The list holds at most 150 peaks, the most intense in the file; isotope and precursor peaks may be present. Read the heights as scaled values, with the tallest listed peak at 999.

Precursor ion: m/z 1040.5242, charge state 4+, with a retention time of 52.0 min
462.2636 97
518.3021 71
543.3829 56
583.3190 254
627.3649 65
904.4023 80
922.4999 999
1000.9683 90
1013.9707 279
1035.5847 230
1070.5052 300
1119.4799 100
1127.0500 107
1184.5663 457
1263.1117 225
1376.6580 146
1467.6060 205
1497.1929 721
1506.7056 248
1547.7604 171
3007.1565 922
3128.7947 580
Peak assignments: y5 583.3190; y8 +PLE 922.4999; y9 +I 1035.5847; y9++ 518.3021; b17++ 1013.9707; b18++ +L 1070.5052; b19++ +I 1127.0500; b20++ +D 1184.5663; b24++ 1376.6580; b27-H2O++ 1497.1929
Leading candidate: DIDRDRYM(ox)SPIEAVEYGLIDGVIDGDSIIPLEPVPDR (0.60)

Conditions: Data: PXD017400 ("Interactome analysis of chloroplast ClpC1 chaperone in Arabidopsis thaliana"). Sampled organism(s): Arabidopsis thaliana. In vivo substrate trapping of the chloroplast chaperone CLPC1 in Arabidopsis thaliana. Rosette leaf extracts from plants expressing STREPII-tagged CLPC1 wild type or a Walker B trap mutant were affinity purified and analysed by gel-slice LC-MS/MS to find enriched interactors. Digestion protease: trypsin. Which instrument? Q Exactive.